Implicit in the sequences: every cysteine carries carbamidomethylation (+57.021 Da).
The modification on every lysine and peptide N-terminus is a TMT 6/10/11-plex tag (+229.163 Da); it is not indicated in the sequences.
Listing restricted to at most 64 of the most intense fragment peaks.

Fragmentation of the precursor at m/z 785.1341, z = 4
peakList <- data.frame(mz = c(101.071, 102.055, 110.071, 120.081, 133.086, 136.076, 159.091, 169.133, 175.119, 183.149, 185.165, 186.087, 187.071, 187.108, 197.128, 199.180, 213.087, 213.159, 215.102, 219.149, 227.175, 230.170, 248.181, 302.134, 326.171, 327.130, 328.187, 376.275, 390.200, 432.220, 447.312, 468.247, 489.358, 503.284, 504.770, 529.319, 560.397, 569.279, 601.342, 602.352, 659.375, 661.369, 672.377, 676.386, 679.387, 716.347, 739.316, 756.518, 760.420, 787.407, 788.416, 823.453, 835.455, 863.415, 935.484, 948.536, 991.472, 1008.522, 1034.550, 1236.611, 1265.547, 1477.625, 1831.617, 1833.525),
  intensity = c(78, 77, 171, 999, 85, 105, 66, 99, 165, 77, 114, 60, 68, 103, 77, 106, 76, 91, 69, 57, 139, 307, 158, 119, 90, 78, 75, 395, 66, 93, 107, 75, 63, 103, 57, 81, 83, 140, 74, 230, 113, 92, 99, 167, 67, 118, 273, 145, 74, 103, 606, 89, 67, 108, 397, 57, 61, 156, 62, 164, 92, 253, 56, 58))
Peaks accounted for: F immonium 120.081, b(5) 788.416, b(6) 935.484, tag ion 230.170, y(11) 2+ 739.316, y(11) 1477.625, b(3) 602.352, H immonium 110.071, y(1) 175.119, b(9) 1236.611, y(4) 569.279, int(LL) 227.175, int(VSD) 302.134, y(5) 716.347, int(LV-CO) 185.165, b(4) 659.375, y(6) 863.415, int(LL-CO) 199.180, b(2) 503.284, int(VS) 187.108, int(VP-CO) 169.133, y(3) 432.220, y(9) 1265.547, int(LV) 213.159, Q immonium 101.071, int(PDN) 327.130, int(VP) 197.128, E immonium 102.055, int(PD) 213.087, int(DVL) 328.187, a(5) 760.420, int(DV) 215.102, int(GE) 187.071, b(1) 390.200, b(7) 1034.550, y(7) 991.472
First choice: CLVGEFVSDVLLVPDNCQFFHQER
ID confidence: 0.90
Other possibilities: none
PTMs: only the fixed ones | Formula: C137[13C]4H214N35[15N]O41S2 | Monoisotopic mass: 3136.5313 Da | Precursor error: -7.6 ppm | Matched intensity: 68% | Backbone bonds with an ion: 16 of 23 | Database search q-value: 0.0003

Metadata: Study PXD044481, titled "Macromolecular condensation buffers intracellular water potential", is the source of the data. Source species: Mus musculus. The sample: material: primary lung fibroblasts; tmt channels: control, hypoosmotic, hyperosmotic, low temperature, high temperature (duplicates) mixed in one run. Protease: trypsin. MS2 spectra: HCD, acquired on Q Exactive.